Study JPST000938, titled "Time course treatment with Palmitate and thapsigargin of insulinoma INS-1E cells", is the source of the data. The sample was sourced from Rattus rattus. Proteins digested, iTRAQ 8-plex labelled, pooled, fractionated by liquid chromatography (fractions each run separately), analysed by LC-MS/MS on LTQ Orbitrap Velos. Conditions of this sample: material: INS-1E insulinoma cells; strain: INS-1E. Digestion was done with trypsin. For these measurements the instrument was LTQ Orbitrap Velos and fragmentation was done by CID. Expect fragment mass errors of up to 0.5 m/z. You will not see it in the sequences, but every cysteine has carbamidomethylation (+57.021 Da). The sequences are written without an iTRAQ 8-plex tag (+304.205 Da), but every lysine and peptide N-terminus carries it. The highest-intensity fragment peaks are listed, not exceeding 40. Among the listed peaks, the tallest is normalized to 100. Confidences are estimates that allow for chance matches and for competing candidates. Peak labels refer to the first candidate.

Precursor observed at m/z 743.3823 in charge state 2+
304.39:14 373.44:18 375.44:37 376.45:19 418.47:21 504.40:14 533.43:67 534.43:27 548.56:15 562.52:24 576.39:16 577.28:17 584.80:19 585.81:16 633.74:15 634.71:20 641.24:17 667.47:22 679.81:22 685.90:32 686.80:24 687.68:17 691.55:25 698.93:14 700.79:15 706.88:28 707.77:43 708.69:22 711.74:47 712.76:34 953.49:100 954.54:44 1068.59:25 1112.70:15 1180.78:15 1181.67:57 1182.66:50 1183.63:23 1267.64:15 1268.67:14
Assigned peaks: 304.39 y2, 667.47 y5, 953.49 y8, 1068.59 y9, 418.47 b1, 533.43 b2, 562.52 a3, 534.43 b2 iso1, 954.54 y8 iso1
Peptide call: LDGQTPHEER
Assignment confidence: 90%
Modifications: only the fixed ones
Elemental formula: C55[13C]7H100N19[15N]O22
Precursor mass error: -1.7 ppm
Cleavages seen: 4 of 9
Precursor neutral mass: 1484.750 Da
Residues the ladder does not order: G3-T5, P6-E8, E9-R10